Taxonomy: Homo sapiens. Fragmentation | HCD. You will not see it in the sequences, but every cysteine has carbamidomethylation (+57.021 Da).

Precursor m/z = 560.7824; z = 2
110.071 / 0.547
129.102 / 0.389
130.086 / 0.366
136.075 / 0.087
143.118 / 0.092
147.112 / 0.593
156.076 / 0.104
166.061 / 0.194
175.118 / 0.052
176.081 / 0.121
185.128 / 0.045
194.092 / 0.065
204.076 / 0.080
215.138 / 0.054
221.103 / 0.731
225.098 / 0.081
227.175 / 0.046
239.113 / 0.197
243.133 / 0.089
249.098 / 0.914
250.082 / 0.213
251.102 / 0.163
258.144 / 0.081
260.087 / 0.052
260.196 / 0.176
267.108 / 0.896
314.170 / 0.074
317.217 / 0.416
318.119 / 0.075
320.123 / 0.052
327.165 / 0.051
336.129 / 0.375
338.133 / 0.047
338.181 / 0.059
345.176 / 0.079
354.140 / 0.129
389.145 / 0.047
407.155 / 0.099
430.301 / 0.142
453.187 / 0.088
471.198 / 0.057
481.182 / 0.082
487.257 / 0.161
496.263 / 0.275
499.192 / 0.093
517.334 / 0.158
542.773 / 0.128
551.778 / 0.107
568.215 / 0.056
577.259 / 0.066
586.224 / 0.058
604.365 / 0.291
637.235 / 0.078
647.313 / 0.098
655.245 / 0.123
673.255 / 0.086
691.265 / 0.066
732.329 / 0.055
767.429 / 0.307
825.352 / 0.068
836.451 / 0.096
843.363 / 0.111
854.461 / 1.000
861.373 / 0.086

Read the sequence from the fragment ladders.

Precursor: m/z 560.7824; charge: 2+; neutral mass: 1119.550 Da.

Stepping through the y ions from the C-terminus, beginning from water plus a proton (19.018):
y1 147.112: +128.094 = K
y2 260.196: +113.084 = L/I
y3 317.217: +57.021 = G
y4 430.301: +113.084 = L/I
y5 517.334: +87.033 = S
y6 604.365: +87.031 = S
y7 767.429: +163.064 = Y
y8 854.461: +87.032 = S
From the last y ion up to MH+: 266.10 = maybe E + H; order not shown

b series, reading in from the N-terminus, initial value a proton (1.007):
b2 267.108: +266.101 = maybe E + H; order not shown
b3 354.140: +87.032 = S
b 691.265: +337.125 = a gap of unknown composition
b 861.373: +170.108 = maybe A + V, or G + L/I; order not shown
MH+ - H2O - last b ion: 241.17 = maybe K + L/I; order not shown

Reading, N- to C-terminus: <gap 266.101>SYSSLGLK (unresolved stretches are given as masses). Leu and Ile weigh the same, so both are written L.

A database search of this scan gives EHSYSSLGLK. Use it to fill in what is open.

- EH: calculated 266.102, observed 266.101
Total: 1119.556 Da calculated, 1119.550 Da from the precursor.

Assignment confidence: 0.99
Peaks accounted for: y1 = 147.112 | y2 = 260.196 | y3 = 317.217 | y4 = 430.301 | y5 = 517.334 | y6 = 604.365 | y7 = 767.429 | y8 = 854.461 | y9(2+) = 496.263 | b2 = 267.108 | b3 = 354.140 | b6 = 691.265 | b8 = 861.373 | y1-H2O = 129.102 | y1-NH3 = 130.086 | y8-H2O = 836.451 | y9-H2O(2+) = 487.257 | b2-H2O = 249.098 | b3-H2O = 336.129 | b4-H2O = 499.192 | b5-H2O = 586.224 | b6-H2O = 673.255 | b8-H2O = 843.363 | a2 = 239.113 | precursor-H2O(2+) = 551.778 | internal HS = 225.098 | internal SY = 251.102 | internal SLG = 258.144 | internal SYS-H2O = 320.123 | internal SYS = 338.133 | internal SSLG = 345.176 | immonium H = 110.071 | immonium Y = 136.075